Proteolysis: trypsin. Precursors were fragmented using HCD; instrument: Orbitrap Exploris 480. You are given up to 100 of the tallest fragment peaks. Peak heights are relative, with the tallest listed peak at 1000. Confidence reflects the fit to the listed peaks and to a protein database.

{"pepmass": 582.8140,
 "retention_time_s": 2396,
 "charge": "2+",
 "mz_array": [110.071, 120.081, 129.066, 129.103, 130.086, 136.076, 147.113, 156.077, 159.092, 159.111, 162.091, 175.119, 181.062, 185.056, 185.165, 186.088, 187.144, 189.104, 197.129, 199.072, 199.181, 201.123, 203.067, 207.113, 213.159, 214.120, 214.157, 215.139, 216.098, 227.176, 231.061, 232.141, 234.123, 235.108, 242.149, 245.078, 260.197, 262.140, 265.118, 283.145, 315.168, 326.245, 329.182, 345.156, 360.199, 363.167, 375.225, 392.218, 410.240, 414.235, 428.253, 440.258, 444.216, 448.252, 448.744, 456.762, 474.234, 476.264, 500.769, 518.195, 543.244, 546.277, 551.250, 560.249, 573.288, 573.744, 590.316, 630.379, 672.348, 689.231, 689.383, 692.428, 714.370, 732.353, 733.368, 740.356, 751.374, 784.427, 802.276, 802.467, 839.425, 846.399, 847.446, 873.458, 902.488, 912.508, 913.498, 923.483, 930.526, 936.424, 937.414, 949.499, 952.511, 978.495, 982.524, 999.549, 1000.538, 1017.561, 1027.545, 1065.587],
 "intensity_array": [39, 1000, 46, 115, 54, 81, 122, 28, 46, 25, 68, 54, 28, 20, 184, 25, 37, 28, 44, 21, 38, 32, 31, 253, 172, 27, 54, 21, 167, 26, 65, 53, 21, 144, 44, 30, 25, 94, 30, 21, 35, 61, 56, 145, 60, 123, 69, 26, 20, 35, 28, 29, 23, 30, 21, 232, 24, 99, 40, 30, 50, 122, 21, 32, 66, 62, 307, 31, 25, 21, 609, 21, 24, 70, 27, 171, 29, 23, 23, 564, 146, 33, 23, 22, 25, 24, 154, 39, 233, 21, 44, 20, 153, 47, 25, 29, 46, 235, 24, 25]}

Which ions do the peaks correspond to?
[(147.113, "y1 +K"), (262.140, "y2 +D"), (375.225, "y3 +L"), (590.316, "y5 +NT"), (689.383, "y6 +V"), (802.467, "y7 +I"), (930.526, "y8 +Q"), (1017.561, "y9 +S"), (235.108, "b2 +FS"), (363.167, "b3 +Q"), (129.103, "y1-H2O"), (130.086, "y1-NH3"), (573.288, "y5-NH3"), (912.508, "y8-H2O"), (913.498, "y8-NH3"), (456.762, "y8-H2O++"), (999.549, "y9-H2O"), (1000.538, "y9-NH3"), (500.769, "y9-NH3++"), (345.156, "b3-H2O"), (207.113, "a2"), (185.165, "int IV-CO"), (187.144, "int TL-CO"), (197.129, "int TL-H2O"), (213.159, "int IV"), (214.120, "int VN"), (214.157, "int QI-CO"), (215.139, "int TL"), (216.098, "int SQ"), (242.149, "int QI"), (315.168, "int VNT"), (329.182, "int SQI"), (428.253, "int SQIV"), (120.081, "Imm-F")]

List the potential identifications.
1. FSQIVNTLDK 0.90